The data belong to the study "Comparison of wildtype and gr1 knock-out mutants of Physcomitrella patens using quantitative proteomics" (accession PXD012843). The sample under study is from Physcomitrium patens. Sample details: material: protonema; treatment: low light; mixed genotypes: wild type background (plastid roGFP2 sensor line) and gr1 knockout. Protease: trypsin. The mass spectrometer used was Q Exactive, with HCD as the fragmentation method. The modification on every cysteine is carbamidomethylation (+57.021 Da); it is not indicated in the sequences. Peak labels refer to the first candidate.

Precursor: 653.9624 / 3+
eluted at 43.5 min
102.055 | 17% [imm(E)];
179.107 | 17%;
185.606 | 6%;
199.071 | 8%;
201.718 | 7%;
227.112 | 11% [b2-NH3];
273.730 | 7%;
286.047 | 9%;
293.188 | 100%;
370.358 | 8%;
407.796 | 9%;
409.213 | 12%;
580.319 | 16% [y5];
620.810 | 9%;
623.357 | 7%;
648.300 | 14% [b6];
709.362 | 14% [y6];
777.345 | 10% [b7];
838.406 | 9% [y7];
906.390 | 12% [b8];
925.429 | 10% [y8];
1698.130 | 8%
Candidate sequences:
1. SRPSYGEEESEEGGYRK 0.90
Elemental formula: C81H122N24O33
Calculated monoisotopic mass: 1958.8606 Da
Intensity explained: 35%
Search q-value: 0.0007
Precursor neutral mass: 1958.865 Da